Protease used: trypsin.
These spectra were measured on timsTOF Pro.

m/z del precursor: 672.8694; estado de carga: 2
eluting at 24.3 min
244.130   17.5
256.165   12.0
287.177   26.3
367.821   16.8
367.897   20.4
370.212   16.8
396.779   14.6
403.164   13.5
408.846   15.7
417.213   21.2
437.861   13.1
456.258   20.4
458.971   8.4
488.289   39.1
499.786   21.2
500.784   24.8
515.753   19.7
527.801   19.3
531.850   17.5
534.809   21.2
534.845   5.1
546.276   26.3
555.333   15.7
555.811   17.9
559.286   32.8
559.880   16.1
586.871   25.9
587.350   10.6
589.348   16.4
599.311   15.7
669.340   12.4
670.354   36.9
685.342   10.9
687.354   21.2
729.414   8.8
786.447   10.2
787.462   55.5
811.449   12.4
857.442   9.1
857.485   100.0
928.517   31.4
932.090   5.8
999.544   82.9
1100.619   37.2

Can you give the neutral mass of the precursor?
Multiplying (m/z − 1.00728) by 2 gives a neutral mass of 1343.724 Da.

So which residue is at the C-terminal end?
Residue: lysine (K).

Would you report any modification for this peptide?
None.

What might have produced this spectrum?
LMTAAAGAAVGGAGVK - 99%

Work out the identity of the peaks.
857.485 y11; 999.544 y13; 488.289 y6; 1100.619 y14; 559.286 b6; 928.517 y12; 417.213 b4; 687.354 b8; 456.258 y12-NH3^2+; 244.130 internal TAA; 669.340 b8-H2O; 587.350 y7; 786.447 y10; 857.442 b10; 729.414 y9

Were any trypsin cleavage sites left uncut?
No site was missed.

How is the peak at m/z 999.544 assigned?
The peak at m/z 999.544 belongs to y13, i.e. the last 13 residues (AAAGAAVGGAGVK), charge 1+.

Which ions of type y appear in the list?
y6, y7, y9, y10, y11, y12, y13 and y14.